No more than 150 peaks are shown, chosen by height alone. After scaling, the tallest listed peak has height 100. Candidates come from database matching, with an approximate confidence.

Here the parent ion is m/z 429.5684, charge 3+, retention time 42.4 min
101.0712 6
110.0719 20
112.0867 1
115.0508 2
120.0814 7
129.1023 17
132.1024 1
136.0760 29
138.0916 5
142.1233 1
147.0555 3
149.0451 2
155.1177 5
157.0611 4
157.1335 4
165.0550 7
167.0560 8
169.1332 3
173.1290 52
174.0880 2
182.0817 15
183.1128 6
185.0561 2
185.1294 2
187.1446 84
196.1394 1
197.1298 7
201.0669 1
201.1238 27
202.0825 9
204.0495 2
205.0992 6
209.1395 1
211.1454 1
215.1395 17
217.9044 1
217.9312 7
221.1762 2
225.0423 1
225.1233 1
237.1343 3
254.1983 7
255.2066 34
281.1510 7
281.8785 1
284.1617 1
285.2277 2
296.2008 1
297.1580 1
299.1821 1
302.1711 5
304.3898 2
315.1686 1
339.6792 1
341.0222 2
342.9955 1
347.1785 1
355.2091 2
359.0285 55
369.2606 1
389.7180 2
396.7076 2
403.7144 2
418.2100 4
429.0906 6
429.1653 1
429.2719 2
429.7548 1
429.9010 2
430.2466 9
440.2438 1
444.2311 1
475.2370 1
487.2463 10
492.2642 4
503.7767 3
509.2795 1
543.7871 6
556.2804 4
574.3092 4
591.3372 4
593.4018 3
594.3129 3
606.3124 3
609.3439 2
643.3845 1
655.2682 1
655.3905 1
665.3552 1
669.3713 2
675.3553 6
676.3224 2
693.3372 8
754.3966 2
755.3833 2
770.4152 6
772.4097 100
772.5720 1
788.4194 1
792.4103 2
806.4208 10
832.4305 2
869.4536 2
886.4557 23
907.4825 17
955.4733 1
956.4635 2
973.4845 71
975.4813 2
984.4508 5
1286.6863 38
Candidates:
1. VTISNPTRHVY (confident)
Modifications: none; Chemical formula: C57H91N17O17; Explained intensity: 64%; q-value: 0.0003; Neutral mass: 1285.683 Da; Stretches of unproven order: none
Marked peaks: 182.08 y1, 281.15 y2, 418.21 y3, 574.31 y4, 675.36 y5, 772.41 y6, 886.46 y7, 973.48 y8, 487.25 y8^2, 543.79 y9^2, 594.31 y10^2, 201.12 b2, 503.78 b9^2, 754.40 y6-H2O, 755.38 y6-NH3, 955.47 y8-H2O, 956.46 y8-NH3, 183.11 b2-H2O, 296.20 b3-H2O, 173.13 a2, 1286.69 parent, 174.09 internal SN-CO, 187.14 internal TI-CO, 197.13 internal TI-H2O, 202.08 internal SN, 209.14 internal HV-CO, 215.14 internal TI, 237.13 internal HV, 284.16 internal TIS-H2O, 297.16 internal ISN-H2O, 302.17 internal TIS, 315.17 internal ISN, 355.21 internal PTR, 591.34 internal PTRHV, 110.07 immonium H, 112.09 immonium R-NH3, 136.08 immonium Y

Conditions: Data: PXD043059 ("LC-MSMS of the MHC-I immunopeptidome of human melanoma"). The biological source of the sample is Homo sapiens. The sample: extract: MHC class I immunoprecipitated peptides. Prep note: protease digestion skipped. The measurements were made on orbitrap.